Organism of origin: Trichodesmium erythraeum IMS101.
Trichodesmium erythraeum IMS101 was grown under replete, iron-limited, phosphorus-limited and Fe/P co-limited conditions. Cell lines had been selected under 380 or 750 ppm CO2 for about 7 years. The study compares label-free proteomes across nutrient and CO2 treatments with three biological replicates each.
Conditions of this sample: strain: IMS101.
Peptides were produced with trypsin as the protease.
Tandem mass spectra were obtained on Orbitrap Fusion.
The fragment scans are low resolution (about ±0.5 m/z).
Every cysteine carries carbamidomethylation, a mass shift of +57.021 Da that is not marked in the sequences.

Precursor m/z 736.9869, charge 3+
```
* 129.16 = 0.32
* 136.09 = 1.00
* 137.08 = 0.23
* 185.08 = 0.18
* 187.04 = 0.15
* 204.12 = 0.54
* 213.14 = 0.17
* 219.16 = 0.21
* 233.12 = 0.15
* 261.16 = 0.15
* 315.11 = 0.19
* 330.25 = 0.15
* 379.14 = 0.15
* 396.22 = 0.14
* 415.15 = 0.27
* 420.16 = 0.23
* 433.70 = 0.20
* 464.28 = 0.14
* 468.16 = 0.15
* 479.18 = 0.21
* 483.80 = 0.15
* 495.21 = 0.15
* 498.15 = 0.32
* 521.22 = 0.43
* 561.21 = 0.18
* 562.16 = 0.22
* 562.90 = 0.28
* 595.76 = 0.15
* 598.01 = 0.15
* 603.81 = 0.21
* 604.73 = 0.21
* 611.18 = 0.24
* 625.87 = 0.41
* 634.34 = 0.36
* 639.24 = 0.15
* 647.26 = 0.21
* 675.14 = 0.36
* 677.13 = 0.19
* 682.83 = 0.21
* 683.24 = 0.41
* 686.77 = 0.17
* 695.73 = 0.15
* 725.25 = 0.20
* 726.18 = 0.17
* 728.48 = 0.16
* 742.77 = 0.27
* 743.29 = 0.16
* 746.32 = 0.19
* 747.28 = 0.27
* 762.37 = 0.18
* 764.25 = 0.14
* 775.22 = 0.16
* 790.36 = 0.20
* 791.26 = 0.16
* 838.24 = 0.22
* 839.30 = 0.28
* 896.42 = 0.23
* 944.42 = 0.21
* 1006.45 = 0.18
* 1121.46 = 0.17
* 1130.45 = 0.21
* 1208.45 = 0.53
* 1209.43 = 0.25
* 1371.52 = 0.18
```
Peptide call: YPDSDM[Oxidation]IYSDEDKLTSEGK [0.99]
Theoretical neutral mass: 2207.9416 Da; Error: -1.2 ppm; Matched intensity: 44%; Bonds covered: 11 of 18; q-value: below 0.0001; Protein: Glycosyl transferase, family 2 (Tery_2707, Q111C8); Protein positions: 937-955; Order taken from the database: P2-M6, E11-D12, S16-E17, G18-K19
Fragment annotation:
imm Y	136.09
y2	204.12
y11	1208.45
y5	521.22
y6	634.34
y1-H2O	129.16
y13 2+	742.77
y11 M+1	1209.43
y4	420.16
b7	838.24
y11 2+	604.73
y18 3+	682.83
b6	725.25
y3-H2O	315.11
y9	1006.45
y7	762.37
y12	1371.52
y10 2+	561.21
y10	1121.46
y12 2+	686.77
y11-H2O 2+	595.76
a2	233.12
b2 or y5 2+	261.16
y2-NH3	187.04